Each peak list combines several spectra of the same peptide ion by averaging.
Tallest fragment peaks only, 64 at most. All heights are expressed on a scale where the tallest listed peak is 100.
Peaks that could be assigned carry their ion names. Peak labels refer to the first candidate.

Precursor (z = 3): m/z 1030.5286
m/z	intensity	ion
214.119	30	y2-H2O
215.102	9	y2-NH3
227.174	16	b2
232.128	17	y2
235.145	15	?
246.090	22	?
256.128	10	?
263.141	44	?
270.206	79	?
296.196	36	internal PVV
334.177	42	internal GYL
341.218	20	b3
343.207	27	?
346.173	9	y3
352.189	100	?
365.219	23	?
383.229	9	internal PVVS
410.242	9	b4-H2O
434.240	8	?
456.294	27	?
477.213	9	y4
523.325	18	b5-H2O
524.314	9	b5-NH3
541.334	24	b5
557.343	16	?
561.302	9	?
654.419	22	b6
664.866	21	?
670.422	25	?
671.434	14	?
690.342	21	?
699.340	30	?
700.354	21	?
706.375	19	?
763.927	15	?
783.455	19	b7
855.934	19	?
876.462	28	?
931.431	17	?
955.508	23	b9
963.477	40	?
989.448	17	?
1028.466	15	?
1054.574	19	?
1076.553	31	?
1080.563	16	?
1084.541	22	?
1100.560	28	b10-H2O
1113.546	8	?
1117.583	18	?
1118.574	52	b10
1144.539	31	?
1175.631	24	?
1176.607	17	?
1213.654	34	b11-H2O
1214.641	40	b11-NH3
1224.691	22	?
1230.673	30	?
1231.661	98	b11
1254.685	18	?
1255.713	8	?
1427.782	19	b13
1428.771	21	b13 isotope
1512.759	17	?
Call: LINSLLEN[Deamidated]GYLPVVSSIGVTDEGQLMNVN
Est. probability: 90%
Formula: C135H221N33O47S
Theoretical neutral mass: 3088.5638 Da
Explained intensity: 39%
From protein: Acetylglutamate kinase (argB, P0A6C8)
Protein positions: 132-160
Protein's organism: Escherichia coli
Residues the ladder does not order: S4-L5, N8-G9, P12-V13, V14-L25, V28-N29

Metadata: Material from Escherichia coli was analysed. The spectra were recorded with HCD fragmentation.